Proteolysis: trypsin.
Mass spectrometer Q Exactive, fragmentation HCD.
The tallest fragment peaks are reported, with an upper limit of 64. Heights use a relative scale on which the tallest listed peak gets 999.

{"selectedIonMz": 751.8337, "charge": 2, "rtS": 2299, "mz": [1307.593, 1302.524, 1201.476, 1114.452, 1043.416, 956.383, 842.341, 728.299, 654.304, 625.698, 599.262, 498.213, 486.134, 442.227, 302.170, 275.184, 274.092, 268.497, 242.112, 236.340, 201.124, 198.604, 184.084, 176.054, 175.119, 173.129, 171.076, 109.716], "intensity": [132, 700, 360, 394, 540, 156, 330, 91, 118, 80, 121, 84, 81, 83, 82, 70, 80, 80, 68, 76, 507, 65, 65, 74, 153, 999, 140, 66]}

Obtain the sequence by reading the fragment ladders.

The precursor at m/z 751.8337 with charge 2+ has a neutral mass of 1501.653 Da.

y series from the C-terminal end, starting value H2O + H+ (19.018):
y1 175.119: +156.101 = R
y3 498.213: +323.094 = a gap that fits C(+57.02) + Y (order open)
y4 599.262: +101.049 = T
y5 728.299: +129.037 = E
y6 842.341: +114.042 = N
y7 956.383: +114.042 = N
y8 1043.416: +87.033 = S
y9 1114.452: +71.036 = A
y10 1201.476: +87.024 = S
y11 1302.524: +101.048 = T
Spacing between the final y ion and MH+: 200.14 = a gap that this step does not resolve

b ladder, read from the N-terminal end, beginning with a proton (1.007):
b2 201.124: +200.117 = a gap that fits L/I + S, or T + V (order open)
b3 302.170: +101.046 = T

So far the sequence reads [gap 200.117]TSASNNET[gap 323.094]R, with masses in place of the unread parts.

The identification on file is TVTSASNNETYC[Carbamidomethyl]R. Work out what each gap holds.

200.117: TV, 200.116 by calculation
323.094: YC[Carbamidomethyl], 323.094 by calculation
Total: 1501.647 Da calculated, 1501.653 Da from the precursor.

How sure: confident, 99%
Fragment annotation: a2 = 173.13 | y1 = 175.12 | b2 = 201.12 | b3 = 302.17 | b5-18 = 442.23 | y3 = 498.21 | y4 = 599.26 | y5 = 728.30 | y6 = 842.34 | y7 = 956.38 | y8 = 1043.42 | y9 = 1114.45 | y10 = 1201.48 | y11 = 1302.52